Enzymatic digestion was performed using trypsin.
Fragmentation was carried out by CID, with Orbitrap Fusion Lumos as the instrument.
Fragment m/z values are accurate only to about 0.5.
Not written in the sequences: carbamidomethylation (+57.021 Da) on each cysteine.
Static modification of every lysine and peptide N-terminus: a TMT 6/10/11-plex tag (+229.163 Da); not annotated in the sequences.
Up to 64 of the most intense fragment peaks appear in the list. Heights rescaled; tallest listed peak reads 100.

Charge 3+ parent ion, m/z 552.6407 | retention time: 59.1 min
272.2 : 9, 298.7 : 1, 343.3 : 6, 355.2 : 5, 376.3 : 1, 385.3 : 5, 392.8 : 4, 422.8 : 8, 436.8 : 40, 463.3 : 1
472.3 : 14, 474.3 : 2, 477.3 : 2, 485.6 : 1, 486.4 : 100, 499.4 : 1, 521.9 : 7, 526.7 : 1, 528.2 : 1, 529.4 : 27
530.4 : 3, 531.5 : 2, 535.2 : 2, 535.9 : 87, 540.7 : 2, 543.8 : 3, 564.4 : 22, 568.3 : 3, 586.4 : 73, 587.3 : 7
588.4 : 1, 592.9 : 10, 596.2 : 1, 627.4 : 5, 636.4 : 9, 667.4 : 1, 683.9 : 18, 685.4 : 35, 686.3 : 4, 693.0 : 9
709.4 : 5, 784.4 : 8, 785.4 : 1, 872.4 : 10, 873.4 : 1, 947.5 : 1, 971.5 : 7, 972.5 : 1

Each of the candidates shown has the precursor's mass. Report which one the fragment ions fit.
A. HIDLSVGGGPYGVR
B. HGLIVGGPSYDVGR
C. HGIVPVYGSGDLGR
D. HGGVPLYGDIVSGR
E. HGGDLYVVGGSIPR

Choice E (HGGDLYVVGGSIPR).

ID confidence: 0.99
Fragment annotation:
486.4 → b7 2+
535.9 → b8 2+
586.4 → y6
436.8 → b6 2+
685.4 → y7
529.4 → y5
564.4 → b9 2+
683.9 → b12-H2O 2+
472.3 → y4
872.4 → b6
592.9 → b10 2+
636.4 → b11 2+ or y13-H2O 2+
693.0 → b12 2+
272.2 → y2
784.4 → y8
971.5 → b7
521.9 → y10-H2O 2+
587.3 → y6 isotope
343.3 → y7 2+
709.4 → b5
355.2 → b5 2+
385.3 → y3
627.4 → b11-H2O 2+
686.3 → y7 isotope
392.8 → y8 2+
530.4 → y5 isotope
785.4 → y8 isotope
947.5 → y9
873.4 → b6 isotope
972.5 → b7 isotope